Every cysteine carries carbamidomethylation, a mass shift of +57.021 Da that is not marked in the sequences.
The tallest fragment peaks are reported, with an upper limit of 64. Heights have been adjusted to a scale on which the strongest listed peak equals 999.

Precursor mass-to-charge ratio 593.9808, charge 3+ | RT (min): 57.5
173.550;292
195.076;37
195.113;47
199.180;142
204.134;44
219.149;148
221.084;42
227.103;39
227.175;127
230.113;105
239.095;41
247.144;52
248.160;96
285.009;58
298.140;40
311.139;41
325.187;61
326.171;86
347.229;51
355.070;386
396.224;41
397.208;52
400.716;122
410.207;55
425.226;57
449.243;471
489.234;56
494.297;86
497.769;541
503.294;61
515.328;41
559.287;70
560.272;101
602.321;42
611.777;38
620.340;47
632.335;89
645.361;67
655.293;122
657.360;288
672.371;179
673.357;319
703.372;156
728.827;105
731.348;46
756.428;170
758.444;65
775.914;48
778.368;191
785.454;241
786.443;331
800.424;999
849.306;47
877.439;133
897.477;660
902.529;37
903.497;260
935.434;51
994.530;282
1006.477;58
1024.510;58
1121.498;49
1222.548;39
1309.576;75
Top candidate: TQGTKDFVFVYFVTK
Confidence: almost certain, 99%
Calculated monoisotopic mass: 1778.9243 Da
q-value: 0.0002
From protein: E3 ubiquitin-protein ligase RNF213 (Rnf213, E9Q555)
Taxon: Mus musculus
Marked peaks: b2 = 230.113; y2 = 248.160; y3 = 347.229; y4 = 494.297; y5 = 657.360; y6 = 756.428; y13 2+ = 775.914; b7 = 778.368; b8 = 877.439; y7 = 903.497; b9 = 1024.510
Looks chimeric with: LLVFSTDAGFHFAGDGK (3+), giving y2 = 204.134; b2 = 227.175; y7 = 731.348; y9 = 935.434; y10 = 1006.477; y11 = 1121.498; y12 = 1222.548; y13 = 1309.576

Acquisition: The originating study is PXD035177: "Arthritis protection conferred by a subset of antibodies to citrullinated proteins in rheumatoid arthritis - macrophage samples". organism=Mus musculus. Experimental condition: material: macrophage protein extract; treatment: LPS stimulation overnight; dose: 500 ng/ml LPS; extract: immunoprecipitation with biotinylated monoclonal antibody. Cleavage enzyme: trypsin. The instrument was Orbitrap Fusion Lumos, and the fragmentation method was HCD.